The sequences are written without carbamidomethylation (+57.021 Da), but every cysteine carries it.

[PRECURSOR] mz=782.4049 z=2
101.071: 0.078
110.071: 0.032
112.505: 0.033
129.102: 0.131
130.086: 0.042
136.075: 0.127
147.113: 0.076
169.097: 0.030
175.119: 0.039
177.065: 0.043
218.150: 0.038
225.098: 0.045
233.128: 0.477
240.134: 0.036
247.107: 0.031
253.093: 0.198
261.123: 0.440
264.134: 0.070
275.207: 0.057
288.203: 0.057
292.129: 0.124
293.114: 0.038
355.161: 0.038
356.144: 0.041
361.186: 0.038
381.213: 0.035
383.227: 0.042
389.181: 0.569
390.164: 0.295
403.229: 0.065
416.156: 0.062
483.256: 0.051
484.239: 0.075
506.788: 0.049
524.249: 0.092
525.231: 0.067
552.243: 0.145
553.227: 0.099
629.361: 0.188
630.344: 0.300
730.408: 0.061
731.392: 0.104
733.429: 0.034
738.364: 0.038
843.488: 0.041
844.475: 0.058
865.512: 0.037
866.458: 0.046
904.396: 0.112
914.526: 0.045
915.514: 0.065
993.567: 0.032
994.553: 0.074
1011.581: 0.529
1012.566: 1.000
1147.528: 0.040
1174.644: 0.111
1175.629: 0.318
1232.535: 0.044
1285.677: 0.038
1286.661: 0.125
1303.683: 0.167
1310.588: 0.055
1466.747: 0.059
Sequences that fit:
1) PYQYPALTPEQ[Deamidated]KK | very likely, 90%
Modifications: deamidation on Q11 | Molecular formula: C73H110N16O22 | Precursor error: -1.8 ppm | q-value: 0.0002 | Measured neutral mass: 1562.795 Da
Annotated peaks:
101.071: 0.078 <imm Q>
110.071: 0.032 <unknown>
112.505: 0.033 <unknown>
129.102: 0.131 <y1-H2O+>
130.086: 0.042 <y1-NH3+>
136.075: 0.127 <imm Y>
147.113: 0.076 <y1+>
169.097: 0.030 <internal-PA>
175.119: 0.039 <unknown>
177.065: 0.043 <unknown>
218.150: 0.038 <unknown>
225.098: 0.045 <unknown>
233.128: 0.477 <a2+>
240.134: 0.036 <unknown>
247.107: 0.031 <unknown>
253.093: 0.198 <unknown>
261.123: 0.440 <b2+>
264.134: 0.070 <internal-YQ-CO>
275.207: 0.057 <y2+>
288.203: 0.057 <unknown>
292.129: 0.124 <internal-YQ>
293.114: 0.038 <unknown>
355.161: 0.038 <unknown>
356.144: 0.041 <internal-PEQ[Deamidated]>
361.186: 0.038 <a3+>
381.213: 0.035 <unknown>
383.227: 0.042 <internal-PALT>
389.181: 0.569 <b3+>
390.164: 0.295 <unknown>
403.229: 0.065 <unknown>
416.156: 0.062 <unknown>
483.256: 0.051 <unknown>
484.239: 0.075 <internal-PEQ[Deamidated]K>
506.788: 0.049 <y9++>
524.249: 0.092 <a4+>
525.231: 0.067 <unknown>
552.243: 0.145 <b4+>
553.227: 0.099 <unknown>
629.361: 0.188 <unknown>
630.344: 0.300 <y5+>
730.408: 0.061 <unknown>
731.392: 0.104 <y6+>
733.429: 0.034 <unknown>
738.364: 0.038 <unknown>
843.488: 0.041 <unknown>
844.475: 0.058 <y7+>
865.512: 0.037 <unknown>
866.458: 0.046 <unknown>
904.396: 0.112 <unknown>
914.526: 0.045 <unknown>
915.514: 0.065 <y8+>
993.567: 0.032 <unknown>
994.553: 0.074 <y9-H2O+>
1011.581: 0.529 <unknown>
1012.566: 1.000 <y9+>
1147.528: 0.040 <unknown>
1174.644: 0.111 <unknown>
1175.629: 0.318 <y10+>
1232.535: 0.044 <unknown>
1285.677: 0.038 <y11-H2O+>
1286.661: 0.125 <y11-NH3+>
1303.683: 0.167 <y11+>
1310.588: 0.055 <unknown>
1466.747: 0.059 <y12+>

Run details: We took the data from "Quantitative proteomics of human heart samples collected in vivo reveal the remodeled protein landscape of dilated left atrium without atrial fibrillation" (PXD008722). The sample material stems from Homo sapiens. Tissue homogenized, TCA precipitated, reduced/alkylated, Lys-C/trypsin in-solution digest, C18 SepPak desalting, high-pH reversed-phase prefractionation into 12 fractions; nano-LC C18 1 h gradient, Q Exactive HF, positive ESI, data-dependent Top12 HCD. Conditions of this sample: material: right atrium biopsy; clinical group: mitral valve regurgitation; fraction: 11. The digestion used trypsin. Fragmentation type: HCD.